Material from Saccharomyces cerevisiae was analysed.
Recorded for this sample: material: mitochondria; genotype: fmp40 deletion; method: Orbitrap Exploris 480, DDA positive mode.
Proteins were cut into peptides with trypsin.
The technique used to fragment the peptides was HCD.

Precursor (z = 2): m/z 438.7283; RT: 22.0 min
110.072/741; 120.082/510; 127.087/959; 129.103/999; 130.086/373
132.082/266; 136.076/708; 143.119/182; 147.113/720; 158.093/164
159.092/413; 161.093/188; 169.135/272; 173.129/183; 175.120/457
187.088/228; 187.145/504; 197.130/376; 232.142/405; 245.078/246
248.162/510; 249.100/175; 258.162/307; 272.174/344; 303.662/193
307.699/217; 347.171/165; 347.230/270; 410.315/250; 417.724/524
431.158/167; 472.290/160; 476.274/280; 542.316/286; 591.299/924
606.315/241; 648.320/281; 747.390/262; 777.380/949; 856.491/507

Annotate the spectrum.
{"y1 +K": 147.113, "y2 +T": 248.162, "y3 +V": 347.230, "y4 +E": 476.274, "y5 +D": 591.299, "y6 +W": 777.380, "y1-H2O": 129.103, "y1-NH3": 130.086, "a2": 258.162, "internal-WDE": 431.158, "immonium W": 159.092}

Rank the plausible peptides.
VWDEVTK
Est. probability: 99%
Lower-ranked matches: n/a

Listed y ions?
y1, y2, y3, y4, y5 and y6.

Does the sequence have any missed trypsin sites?
None present.